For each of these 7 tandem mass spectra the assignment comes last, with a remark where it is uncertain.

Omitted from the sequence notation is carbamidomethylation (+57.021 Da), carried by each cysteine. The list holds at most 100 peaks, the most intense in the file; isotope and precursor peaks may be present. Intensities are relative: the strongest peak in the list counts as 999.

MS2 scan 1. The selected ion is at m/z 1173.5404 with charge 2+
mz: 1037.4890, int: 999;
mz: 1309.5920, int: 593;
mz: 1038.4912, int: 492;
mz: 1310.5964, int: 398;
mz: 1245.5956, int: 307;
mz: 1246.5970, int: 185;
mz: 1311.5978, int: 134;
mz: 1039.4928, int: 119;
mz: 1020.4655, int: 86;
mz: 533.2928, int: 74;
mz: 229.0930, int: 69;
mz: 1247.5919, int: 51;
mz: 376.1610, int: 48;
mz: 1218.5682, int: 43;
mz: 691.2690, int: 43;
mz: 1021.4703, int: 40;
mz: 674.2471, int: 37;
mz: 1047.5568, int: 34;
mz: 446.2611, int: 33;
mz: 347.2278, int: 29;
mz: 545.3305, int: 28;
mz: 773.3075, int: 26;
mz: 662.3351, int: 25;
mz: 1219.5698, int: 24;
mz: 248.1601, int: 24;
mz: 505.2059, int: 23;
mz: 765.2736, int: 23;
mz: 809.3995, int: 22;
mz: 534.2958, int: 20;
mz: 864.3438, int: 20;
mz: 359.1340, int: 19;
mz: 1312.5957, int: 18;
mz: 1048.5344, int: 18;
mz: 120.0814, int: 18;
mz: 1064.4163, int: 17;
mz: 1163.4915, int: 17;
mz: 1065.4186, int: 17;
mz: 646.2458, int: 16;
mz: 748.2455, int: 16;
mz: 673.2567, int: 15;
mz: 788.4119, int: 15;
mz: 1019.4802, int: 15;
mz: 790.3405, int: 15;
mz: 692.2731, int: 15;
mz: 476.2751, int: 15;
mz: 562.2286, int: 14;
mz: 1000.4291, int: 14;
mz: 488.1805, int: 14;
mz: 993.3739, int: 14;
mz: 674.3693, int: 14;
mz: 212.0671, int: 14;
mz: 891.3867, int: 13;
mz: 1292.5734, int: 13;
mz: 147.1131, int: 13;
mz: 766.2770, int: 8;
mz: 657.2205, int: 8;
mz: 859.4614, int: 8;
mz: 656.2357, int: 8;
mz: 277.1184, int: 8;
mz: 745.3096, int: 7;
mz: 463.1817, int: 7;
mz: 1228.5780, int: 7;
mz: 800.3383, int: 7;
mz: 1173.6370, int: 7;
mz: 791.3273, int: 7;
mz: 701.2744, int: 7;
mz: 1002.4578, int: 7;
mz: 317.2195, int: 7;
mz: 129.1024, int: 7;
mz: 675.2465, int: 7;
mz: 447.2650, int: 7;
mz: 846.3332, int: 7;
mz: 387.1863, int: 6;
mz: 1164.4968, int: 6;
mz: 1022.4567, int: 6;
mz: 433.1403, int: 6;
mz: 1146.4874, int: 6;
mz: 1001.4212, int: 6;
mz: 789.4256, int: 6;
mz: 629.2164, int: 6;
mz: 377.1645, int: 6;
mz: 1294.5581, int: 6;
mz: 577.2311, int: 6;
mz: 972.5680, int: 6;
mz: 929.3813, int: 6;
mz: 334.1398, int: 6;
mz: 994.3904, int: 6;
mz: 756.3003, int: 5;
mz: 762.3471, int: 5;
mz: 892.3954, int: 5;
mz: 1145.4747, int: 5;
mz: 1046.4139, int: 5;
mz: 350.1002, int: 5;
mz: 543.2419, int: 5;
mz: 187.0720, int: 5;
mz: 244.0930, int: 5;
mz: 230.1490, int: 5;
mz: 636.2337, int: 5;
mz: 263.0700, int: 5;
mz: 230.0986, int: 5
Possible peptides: no confident match

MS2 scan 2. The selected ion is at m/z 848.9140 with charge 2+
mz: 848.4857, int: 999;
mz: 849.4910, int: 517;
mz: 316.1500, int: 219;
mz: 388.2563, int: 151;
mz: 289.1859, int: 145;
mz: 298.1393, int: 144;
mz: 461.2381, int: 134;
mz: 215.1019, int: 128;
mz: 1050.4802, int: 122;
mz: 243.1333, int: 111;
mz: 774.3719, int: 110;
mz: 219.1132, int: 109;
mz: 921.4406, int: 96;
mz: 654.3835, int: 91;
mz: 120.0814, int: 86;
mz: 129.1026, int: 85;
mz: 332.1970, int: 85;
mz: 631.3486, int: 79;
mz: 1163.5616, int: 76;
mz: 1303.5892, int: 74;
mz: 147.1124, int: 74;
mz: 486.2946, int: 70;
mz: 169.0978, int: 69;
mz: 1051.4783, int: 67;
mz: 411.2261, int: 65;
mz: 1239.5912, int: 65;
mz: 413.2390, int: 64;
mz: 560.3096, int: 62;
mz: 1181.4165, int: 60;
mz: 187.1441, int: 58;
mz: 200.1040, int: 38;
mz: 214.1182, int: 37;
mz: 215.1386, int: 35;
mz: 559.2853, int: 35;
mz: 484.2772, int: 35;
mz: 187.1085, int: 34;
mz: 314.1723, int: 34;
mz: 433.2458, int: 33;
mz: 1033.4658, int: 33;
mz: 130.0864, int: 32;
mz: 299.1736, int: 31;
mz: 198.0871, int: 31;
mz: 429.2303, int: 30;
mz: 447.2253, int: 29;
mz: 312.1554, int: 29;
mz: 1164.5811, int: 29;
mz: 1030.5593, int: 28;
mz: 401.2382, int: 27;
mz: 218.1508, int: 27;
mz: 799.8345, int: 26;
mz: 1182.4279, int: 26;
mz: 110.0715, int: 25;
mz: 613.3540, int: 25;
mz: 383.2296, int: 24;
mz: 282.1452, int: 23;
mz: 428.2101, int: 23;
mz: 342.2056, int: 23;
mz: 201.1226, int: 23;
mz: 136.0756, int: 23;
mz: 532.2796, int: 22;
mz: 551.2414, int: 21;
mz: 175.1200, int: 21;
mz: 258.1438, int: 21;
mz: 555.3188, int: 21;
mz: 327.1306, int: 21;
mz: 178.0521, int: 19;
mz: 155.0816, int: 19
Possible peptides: no peptide assigned

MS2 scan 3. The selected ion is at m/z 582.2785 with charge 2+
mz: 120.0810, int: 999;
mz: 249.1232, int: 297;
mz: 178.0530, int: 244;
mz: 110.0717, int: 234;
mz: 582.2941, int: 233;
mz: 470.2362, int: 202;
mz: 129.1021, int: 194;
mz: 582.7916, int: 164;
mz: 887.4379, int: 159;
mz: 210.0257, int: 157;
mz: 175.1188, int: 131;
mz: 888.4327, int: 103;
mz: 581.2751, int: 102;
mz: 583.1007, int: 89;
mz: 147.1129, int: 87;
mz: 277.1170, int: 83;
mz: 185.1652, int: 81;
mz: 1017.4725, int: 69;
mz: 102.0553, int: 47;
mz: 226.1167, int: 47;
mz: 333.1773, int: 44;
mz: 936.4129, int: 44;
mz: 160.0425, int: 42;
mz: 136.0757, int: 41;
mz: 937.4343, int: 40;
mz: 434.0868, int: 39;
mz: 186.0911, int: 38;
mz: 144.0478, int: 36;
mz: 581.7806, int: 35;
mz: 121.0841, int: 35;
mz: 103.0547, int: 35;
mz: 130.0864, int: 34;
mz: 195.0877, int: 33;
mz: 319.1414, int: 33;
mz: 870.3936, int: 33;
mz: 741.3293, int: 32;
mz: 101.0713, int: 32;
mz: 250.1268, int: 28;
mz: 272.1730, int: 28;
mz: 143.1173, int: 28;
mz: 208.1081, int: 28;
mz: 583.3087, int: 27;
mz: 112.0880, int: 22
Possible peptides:
1. FEGNFVHGEK, moderate, 70%
Interpreted peaks: 102.0553 is immonium E | 110.0717 is immonium H | 120.0810 is immonium F | 121.0841 is immonium F 13C | 129.1021 is y_1-H2O | 130.0864 is y_1-NH3 | 147.1129 is y_1 | 195.0877 is internal-HG | 249.1232 is a_2 | 250.1268 is a_2 13C | 277.1170 is b_2 | 319.1414 is internal-GNF | 333.1773 is y_3 | 470.2362 is y_4 | 870.3936 is b_8-H2O | 887.4379 is y_8

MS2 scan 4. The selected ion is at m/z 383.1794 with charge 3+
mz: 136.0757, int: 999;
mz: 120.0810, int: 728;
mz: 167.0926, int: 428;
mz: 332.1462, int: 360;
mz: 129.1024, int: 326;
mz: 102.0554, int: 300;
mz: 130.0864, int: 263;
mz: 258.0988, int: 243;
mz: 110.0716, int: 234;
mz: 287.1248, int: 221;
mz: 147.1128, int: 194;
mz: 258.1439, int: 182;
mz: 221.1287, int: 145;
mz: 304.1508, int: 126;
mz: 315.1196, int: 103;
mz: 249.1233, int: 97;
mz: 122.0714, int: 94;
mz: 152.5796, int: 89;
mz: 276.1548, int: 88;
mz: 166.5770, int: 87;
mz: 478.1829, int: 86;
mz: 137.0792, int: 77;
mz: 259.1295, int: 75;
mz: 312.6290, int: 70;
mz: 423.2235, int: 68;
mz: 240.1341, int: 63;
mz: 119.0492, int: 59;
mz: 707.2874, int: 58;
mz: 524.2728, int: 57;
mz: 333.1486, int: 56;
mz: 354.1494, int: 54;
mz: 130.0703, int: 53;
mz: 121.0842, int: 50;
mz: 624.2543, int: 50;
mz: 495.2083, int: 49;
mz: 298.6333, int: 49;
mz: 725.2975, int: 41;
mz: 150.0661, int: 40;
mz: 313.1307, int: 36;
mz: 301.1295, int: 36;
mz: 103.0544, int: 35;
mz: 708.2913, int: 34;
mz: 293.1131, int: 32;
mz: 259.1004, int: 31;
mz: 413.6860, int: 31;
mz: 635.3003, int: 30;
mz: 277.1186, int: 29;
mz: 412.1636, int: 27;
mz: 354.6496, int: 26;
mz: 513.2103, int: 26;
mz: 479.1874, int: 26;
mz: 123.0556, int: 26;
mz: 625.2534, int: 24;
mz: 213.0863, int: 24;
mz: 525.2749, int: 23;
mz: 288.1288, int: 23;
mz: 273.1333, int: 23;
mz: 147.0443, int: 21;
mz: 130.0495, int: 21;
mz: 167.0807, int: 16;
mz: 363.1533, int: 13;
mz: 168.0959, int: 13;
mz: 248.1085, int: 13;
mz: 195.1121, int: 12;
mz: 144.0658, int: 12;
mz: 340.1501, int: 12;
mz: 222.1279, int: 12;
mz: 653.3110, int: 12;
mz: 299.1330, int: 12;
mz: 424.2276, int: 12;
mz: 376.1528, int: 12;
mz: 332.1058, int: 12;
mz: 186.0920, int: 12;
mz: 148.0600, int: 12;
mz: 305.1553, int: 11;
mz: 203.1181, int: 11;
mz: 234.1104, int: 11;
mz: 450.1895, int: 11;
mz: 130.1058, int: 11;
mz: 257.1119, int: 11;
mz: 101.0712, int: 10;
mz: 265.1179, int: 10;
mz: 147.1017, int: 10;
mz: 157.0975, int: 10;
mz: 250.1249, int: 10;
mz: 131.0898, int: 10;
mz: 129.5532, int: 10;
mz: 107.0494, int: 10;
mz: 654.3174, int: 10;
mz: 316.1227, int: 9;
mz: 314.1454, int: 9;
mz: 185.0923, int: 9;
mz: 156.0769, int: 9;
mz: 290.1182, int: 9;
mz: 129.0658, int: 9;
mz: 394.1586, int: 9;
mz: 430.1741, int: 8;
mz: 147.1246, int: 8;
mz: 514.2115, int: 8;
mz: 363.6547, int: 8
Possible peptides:
1. CFGFVNFEK, very low, 30%
Interpreted peaks: 102.0554 is immonium E | 120.0810 is immonium F | 121.0842 is immonium F 13C | 129.1024 is y_1-H2O | 130.0703 is y_2-NH3 2+ | 130.0864 is y_1-NH3 | 131.0898 is y_1-NH3 13C | 147.1128 is y_1 | 258.1439 is y_2-H2O | 259.1295 is y_2-NH3 | 276.1548 is y_2 | 423.2235 is y_3 | 424.2276 is y_3 13C | 707.2874 is b_6-H2O | 708.2913 is b_6-H2O 13C | 725.2975 is b_6

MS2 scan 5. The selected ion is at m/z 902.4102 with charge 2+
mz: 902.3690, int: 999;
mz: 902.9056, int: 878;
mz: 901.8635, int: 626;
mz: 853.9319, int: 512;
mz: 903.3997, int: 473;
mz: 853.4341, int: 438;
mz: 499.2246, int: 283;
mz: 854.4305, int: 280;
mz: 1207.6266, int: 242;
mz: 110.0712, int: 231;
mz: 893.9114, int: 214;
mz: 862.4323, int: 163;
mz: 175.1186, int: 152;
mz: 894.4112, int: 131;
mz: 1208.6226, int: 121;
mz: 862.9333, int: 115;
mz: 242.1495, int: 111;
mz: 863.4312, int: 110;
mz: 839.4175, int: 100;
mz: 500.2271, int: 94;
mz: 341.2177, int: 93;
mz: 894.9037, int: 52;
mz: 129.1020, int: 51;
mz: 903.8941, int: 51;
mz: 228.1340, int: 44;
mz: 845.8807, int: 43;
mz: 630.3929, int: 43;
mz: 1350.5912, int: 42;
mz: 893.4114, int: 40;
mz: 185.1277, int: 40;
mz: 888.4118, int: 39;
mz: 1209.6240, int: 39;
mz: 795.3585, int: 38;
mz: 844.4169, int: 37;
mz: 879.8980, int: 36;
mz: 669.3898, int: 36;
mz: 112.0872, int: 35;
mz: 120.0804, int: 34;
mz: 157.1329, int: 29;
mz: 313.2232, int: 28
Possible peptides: no peptide assigned

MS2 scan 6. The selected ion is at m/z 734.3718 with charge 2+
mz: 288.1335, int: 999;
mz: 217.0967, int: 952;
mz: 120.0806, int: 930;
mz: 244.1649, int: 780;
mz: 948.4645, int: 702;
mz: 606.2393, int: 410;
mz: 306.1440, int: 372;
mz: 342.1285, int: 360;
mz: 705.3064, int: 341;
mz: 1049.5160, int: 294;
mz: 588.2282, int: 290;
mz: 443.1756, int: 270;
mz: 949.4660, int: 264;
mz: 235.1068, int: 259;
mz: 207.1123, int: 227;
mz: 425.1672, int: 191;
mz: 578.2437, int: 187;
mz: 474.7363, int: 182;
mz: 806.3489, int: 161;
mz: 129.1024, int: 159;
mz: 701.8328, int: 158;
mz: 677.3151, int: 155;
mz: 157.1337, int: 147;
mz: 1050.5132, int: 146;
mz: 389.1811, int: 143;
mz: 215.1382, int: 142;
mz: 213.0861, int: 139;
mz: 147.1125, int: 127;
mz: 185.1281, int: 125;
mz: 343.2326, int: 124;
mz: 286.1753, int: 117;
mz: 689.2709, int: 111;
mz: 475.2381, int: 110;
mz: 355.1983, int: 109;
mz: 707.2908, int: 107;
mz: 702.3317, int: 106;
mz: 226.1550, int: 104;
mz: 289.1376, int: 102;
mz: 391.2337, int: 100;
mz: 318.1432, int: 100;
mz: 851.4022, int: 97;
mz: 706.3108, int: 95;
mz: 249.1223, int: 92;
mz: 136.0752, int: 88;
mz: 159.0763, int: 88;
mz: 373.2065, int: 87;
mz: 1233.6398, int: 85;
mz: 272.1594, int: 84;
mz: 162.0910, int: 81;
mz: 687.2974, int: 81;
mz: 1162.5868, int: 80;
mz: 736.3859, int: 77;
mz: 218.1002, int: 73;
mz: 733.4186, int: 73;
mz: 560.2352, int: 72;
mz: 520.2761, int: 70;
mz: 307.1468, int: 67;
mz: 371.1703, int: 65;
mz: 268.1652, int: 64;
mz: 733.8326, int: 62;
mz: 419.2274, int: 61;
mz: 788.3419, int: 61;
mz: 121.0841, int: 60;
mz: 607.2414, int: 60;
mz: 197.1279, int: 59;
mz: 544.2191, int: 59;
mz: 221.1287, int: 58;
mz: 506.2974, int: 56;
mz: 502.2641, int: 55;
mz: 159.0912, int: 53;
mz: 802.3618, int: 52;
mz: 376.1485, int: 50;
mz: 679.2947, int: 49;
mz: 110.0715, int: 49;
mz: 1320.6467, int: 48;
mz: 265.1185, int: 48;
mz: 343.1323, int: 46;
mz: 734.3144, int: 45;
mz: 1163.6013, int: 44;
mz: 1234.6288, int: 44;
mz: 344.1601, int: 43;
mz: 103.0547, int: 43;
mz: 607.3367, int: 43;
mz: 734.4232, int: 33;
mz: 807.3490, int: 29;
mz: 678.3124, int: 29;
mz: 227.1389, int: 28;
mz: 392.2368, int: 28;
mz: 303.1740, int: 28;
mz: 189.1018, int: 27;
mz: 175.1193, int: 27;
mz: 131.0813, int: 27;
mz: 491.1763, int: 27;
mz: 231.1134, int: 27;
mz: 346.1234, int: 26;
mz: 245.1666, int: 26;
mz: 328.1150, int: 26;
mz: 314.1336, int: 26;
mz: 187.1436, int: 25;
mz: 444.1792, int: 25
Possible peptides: not identified

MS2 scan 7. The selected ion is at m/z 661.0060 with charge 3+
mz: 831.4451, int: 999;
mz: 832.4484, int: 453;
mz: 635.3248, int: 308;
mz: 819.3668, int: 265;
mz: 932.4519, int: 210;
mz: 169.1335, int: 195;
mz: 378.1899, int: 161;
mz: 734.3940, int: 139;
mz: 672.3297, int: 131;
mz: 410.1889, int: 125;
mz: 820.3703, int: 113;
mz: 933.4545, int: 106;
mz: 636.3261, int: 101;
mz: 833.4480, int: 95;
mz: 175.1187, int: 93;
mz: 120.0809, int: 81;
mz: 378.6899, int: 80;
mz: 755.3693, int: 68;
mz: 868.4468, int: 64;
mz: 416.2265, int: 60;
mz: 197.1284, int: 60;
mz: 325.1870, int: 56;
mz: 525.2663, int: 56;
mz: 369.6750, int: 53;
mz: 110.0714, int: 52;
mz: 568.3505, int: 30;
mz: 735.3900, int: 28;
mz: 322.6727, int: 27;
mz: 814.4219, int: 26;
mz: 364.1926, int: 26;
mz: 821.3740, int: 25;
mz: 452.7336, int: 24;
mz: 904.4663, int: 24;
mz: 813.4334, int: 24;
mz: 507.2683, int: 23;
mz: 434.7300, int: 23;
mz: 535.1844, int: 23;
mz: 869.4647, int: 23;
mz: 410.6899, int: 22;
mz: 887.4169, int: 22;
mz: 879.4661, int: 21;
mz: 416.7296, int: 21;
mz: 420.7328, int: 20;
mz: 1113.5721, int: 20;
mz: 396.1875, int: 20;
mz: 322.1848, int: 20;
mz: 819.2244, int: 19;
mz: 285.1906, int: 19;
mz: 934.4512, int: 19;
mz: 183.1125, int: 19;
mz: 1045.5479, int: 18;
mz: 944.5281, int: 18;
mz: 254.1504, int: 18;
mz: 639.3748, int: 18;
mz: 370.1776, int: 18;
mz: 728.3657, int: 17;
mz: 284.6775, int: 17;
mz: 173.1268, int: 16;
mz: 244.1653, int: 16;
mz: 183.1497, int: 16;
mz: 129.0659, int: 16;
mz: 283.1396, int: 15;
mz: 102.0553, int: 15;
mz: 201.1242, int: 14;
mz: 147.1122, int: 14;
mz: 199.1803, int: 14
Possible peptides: unidentified

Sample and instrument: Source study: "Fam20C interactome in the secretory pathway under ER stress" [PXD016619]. This one is from Homo sapiens. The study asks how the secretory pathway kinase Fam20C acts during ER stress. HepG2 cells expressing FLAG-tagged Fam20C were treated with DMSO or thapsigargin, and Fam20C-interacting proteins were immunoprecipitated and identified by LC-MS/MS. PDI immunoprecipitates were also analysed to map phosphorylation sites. Sample details: strain: HepG2; material: cells; genotype: FLAG-tagged Fam20C overexpression; extract: anti-FLAG immunoprecipitation, in-gel digest. Proteolytic enzyme: trypsin. These are HCD spectra acquired on Q Exactive.